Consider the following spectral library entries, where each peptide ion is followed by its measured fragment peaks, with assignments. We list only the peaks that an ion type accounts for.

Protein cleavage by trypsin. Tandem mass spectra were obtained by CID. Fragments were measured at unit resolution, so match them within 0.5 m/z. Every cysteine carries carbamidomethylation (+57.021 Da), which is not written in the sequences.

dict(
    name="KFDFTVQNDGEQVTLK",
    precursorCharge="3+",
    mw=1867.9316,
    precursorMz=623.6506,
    peaks={548.3: (9999, "b9++"), 566.5: (6917, "y10++"), 738.3: (5621, "b6"), 774.3: (4452, "y7"), 361.2: (3750, "y3"), 588.2: (3427, "y5"), 861.9: (3111, "b15++ or y15-H2O++"), 502.3: (2667, "y9++"), 1003.3: (2623, "y9"), 739.3: (2616, "b6 13C"), 755.0: (2561, "b13++"), 491.0: (2018, "b8++"), 889.3: (2004, "y8"), 705.4: (1828, "b12++"), 460.4: (1801, "y4"), 433.5: (1642, "b7++"), 639.2: (1641, "b5"), 866.3: (1560, "b7"), 538.2: (1437, "b4"), 589.1: (1228, "y5 13C"), 1004.2: (1067, "y9 13C"), 720.3: (981, "b6-H2O")}
)
Confidence in the match: near certain, 99%

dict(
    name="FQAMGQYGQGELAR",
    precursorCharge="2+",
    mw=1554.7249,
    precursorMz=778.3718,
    peaks={893.4: (9999, "y8"), 1078.5: (9801, "y10"), 730.3: (8595, "y7"), 1280.4: (6936, "y12"), 640.8: (6222, "y12++"), 276.1: (5866, "b2"), 1281.4: (5854, "y12 13C"), 535.1: (4810, "b5"), 894.2: (4634, "y8 13C"), 731.3: (4218, "y7 13C"), 663.4: (4040, "b6"), 1079.3: (3199, "y10 13C"), 705.0: (3114, "y13++"), 347.1: (2907, "b3"), 1209.4: (2899, "y11"), 545.3: (2351, "y5"), 809.2: (2143, "b7-NH3"), 1011.4: (1615, "b9"), 808.2: (1577, "b7-H2O"), 1068.3: (1429, "b10"), 539.7: (1403, "y10++")}
)
Confidence in the match: near certain, 99%

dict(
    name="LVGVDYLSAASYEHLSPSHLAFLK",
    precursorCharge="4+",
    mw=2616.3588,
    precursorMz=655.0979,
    peaks={802.9: (9999, "y22+++"), 750.5: (1426, "y20+++"), 929.7: (690, "y17++"), 835.6: (429, "y23+++"), 815.0: (387, "y14++"), 850.6: (356, "y15++"), 886.2: (347, "y16++"), 213.1: (238, "b2"), 629.2: (230, "b6-H2O"), 986.1: (200, "y18++")}
)
Confidence in the match: near certain, 99%